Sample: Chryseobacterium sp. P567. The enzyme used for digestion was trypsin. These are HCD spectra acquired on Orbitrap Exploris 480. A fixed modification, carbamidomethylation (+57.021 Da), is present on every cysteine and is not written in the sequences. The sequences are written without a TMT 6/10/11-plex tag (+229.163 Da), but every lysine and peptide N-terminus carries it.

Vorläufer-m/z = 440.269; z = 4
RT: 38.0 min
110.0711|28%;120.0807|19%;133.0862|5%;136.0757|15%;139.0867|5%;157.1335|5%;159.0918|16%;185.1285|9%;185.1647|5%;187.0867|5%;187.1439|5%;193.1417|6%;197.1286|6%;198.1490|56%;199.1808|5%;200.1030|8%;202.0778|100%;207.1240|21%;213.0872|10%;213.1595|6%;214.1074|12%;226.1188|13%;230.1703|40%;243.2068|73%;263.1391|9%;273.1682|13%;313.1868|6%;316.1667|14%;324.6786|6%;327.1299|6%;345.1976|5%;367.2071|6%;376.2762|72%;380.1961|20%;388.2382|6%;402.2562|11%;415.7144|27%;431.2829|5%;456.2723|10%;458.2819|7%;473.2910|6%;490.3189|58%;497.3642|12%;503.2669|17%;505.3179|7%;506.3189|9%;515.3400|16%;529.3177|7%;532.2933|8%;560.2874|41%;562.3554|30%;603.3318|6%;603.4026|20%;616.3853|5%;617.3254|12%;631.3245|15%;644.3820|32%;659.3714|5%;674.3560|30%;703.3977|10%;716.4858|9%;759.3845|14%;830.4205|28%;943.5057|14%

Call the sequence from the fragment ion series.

Precursor m/z 440.269 at 4+ works out to 1757.047 Da neutral mass.

y-ion series, C-terminus onward, starting at 19.018 (water plus a proton):
y1 376.2762: +357.2584 = K(+229.16)
y2 490.3189: +114.0427 = N
y3 603.4026: +113.0837 = L/I
y4 716.4858: +113.0832 = L/I
Step from the final y ion to the whole peptide (MH+): 1041.57 = residues left unassigned

b ladder as read from the N-terminus, with a proton (1.007) as the base:
b2 388.2382: +387.2309 = maybe A + S, or G + T, after taking off the terminal +229.16; order not shown
b3 503.2669: +115.0287 = a mass that would fit D
b4 560.2874: +57.0205 = G
b5 631.3245: +71.0371 = A
b6 759.3845: +128.0600 = Q
b7 830.4205: +71.0360 = A
b8 943.5057: +113.0852 = L/I

b 943.5057 plus y 716.4858 differs from the neutral mass plus two protons by 99.07 = V

Together the steps give [387.2309 Da][115.0287 Da]GAQALVLLNK, with each open stretch written as its mass. Any L could be I.

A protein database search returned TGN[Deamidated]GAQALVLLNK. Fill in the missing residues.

The gap of 387.2309 is [TMT6plex]-TG, calculated 387.232.
The gap of 115.0287 is N[Deamidated], calculated 115.027.
The whole peptide comes to 1757.045 Da, against 1757.047 measured.

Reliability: 0.98
Interpreted peaks: {"y1": 376.28, "y2": 490.32, "y3": 603.40, "y4": 716.49, "b2": 388.24, "b3": 503.27, "b4": 560.29, "b5": 631.32, "b6": 759.38, "b7": 830.42, "b8": 943.51, "y2-NH3": 473.29, "a4": 532.29, "a5": 603.33, "int. QAL": 313.19, "tag ion": 230.17}